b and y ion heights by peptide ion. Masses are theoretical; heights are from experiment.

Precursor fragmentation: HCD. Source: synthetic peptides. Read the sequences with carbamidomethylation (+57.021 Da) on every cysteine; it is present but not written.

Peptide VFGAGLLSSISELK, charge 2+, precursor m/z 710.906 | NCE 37
147.113	190	y1
247.144	699	b2
260.197	430	y2
304.166	999	b3
375.203	90	b4
389.239	120	y3
432.224	50	b5
476.271	699	y4
545.308	50	b6
559.327	40	y11(2+)
589.356	210	y5
676.388	360	y6
763.420	989	y7
876.504	859	y8
989.588	160	y9
1046.609	519	y10
1117.646	150	y11
1174.668	679	y12
1321.736	70	y13

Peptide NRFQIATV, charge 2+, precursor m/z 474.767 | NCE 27
118.086	210	y1
219.134	729	y2
271.151	60	b2
273.643	170	b4(2+)
290.171	40	y3
330.185	90	b5(2+)
365.703	70	b6(2+)
416.227	150	b7(2+)
418.220	40	b3
546.278	619	b4
659.362	759	b5
730.399	999	b6
831.447	270	b7

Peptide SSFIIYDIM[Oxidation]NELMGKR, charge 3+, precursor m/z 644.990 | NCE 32
175.071	160	b2
175.119	210	y1
303.214	20	y2
322.140	430	b3
360.235	200	y3
435.224	230	b4
491.276	150	y4
497.744	100	y8(2+)
548.308	20	b5
554.286	280	y9(2+)
604.360	160	y5
611.800	330	y10(2+)
693.331	999	y11(2+)
733.403	80	y6
749.873	989	y12(2+)
806.415	280	y13(2+)
847.445	250	y7
879.950	90	y14(2+)
994.481	210	y8
1107.565	90	y9
1222.592	140	y10
1385.655	80	y11

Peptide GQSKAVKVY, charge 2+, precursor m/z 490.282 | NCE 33
182.081	999	y1
186.087	559	b2
273.119	120	b3
281.150	390	y2
350.211	220	b7(2+)
354.226	50	y6(2+)
397.742	190	y7(2+)
399.745	390	b8(2+)
401.214	70	b4
409.245	340	y3
461.771	30	y8(2+)
472.251	290	b5
508.313	80	y4
571.320	569	b6
579.350	220	y5
699.415	330	b7
707.445	130	y6
794.477	290	y7
798.483	130	b8

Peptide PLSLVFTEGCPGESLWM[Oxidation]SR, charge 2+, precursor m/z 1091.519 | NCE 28
175.119	50	y1
211.144	120	b2
262.151	80	y2
298.176	270	b3
409.186	120	y3
411.260	480	b4
510.329	559	b5
595.266	150	y4
657.397	290	b6
708.350	60	y5
758.445	100	b7
795.382	190	y6
836.858	40	y14(2+)
886.393	10	y15(2+)
887.487	160	b8
924.424	30	y7
944.509	70	b9
981.446	40	y8
986.451	30	y17(2+)
1078.499	999	y9
1104.539	220	b10
1238.529	190	y10
1295.551	519	y11
1424.593	250	y12
1525.641	310	y13
1587.772	10	b15
1672.709	260	y14
1771.778	50	y15

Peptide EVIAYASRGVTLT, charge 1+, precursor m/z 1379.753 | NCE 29
342.202	110	b3
413.239	170	b4
576.303	140	b5
647.340	170	b6
733.420	130	y7
734.372	60	b7
804.457	70	y8
890.473	619	b8
947.495	90	b9
967.521	90	y9
1038.558	60	y10
1046.563	60	b10
1147.611	110	b11
1250.710	350	y12
1260.695	999	b12

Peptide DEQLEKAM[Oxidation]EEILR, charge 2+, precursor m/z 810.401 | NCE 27
175.119	360	y1
245.077	300	b2
288.203	150	y2
373.135	999	b3
401.287	160	y3
486.219	420	b4
503.273	170	y8(2+)
530.330	180	y4
567.795	130	y9(2+)
610.261	40	b10(2+)
615.262	330	b5
624.337	390	y10(2+)
659.372	140	y5
666.803	20	b11(2+)
688.366	539	y11(2+)
752.887	609	y12(2+)
806.408	310	y6
814.394	210	b7
877.445	739	y7
961.430	30	b8
1005.540	559	y8
1090.472	40	b9
1134.582	430	y9
1219.515	30	b10
1247.666	150	y10
1332.599	30	b11
1445.683	30	b12

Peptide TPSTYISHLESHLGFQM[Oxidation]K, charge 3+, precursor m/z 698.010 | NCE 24
147.113	95	y1
199.108	508	b2
286.140	127	b3
294.148	79	y2
387.187	111	b4
422.207	32	y3
438.723	63	y7(2+)
444.217	79	b8(2+)
482.239	174	y8(2+)
500.759	63	b9(2+)
546.761	48	y9(2+)
550.251	95	b5
565.280	95	b10(2+)
569.275	79	y4
603.303	127	y10(2+)
608.796	48	b11(2+)
626.297	476	y5
663.335	206	b6
671.832	143	y11(2+)
715.348	444	y12(2+)
733.867	270	b13(2+)
739.381	174	y6
750.367	32	b7
762.378	32	b14(2+)
771.890	460	y13(2+)
835.912	32	b15(2+)
853.422	476	y14(2+)
876.440	48	y7
887.426	32	b8
899.942	48	b16(2+)
903.946	317	y15(2+)
947.462	999	y16(2+)
963.472	95	y8
973.459	63	b17(2+)
995.988	95	y17(2+)
1092.514	63	y9
1129.552	63	b10
1205.598	32	y10
1216.584	32	b11

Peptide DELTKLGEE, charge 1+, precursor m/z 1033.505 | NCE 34
148.060	30	y1
245.077	999	b2
277.103	10	y2
334.124	30	y3
358.161	749	b3
447.209	90	y4
459.209	909	b4
575.304	539	y5
587.304	110	b5
676.351	250	y6
700.388	829	b6
757.409	180	b7
789.435	80	y7
886.452	110	b8
918.478	50	y8

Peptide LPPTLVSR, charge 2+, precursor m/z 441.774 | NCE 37
175.119	80	y1
211.144	60	b2
262.151	30	y2
336.706	200	y6(2+)
361.219	50	y3
385.232	210	y7(2+)
474.303	120	y4
575.351	200	y5
672.404	999	y6
769.457	50	y7

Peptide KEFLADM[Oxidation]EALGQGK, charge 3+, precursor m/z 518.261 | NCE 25
147.113	20	y1
204.134	130	y2
251.653	70	y5(2+)
258.145	60	b2
287.171	40	y6(2+)
295.171	10	b5(2+)
332.193	40	y3
352.684	40	b6(2+)
389.214	759	y4
405.213	90	b3
425.210	130	y8(2+)
426.202	170	b7(2+)
482.724	70	y9(2+)
490.723	240	b8(2+)
502.298	999	y5
518.297	330	b4
526.242	120	b9(2+)
573.336	659	y6
574.784	20	y11(2+)
582.784	20	b10(2+)
589.334	270	b5
702.378	400	y7
704.361	450	b6
849.413	20	y8
851.397	160	b7
964.440	20	y9
980.439	240	b8
1051.476	150	b9